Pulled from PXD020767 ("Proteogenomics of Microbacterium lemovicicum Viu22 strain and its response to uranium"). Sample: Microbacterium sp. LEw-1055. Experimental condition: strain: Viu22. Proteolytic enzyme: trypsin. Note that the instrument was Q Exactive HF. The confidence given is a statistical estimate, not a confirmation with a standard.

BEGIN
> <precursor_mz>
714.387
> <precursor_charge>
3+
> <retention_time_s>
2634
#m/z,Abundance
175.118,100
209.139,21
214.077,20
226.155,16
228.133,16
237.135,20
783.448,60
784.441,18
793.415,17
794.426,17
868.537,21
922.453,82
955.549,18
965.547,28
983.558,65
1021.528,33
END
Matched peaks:
mz,ion
175.118,y1
793.415,y6
922.453,y7
1021.528,y8
783.448,b7
983.558,b9
965.547,b9-18
209.139,internal-HV-28
226.155,internal-PK
228.133,internal-IN
237.135,internal-HV
Candidate peptides:
1. QRGITINISHVEYETPKR (confidence 0.90)
Share of listed intensity explained: 83%
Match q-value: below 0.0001
From protein: Elongation factor Tu (tuf, A0A147F023)
Protein positions: 61-78
Neutral mass: 2140.139 Da
Order not fixed by the main ion series: Q1-N7, I8-S9, Y13-K17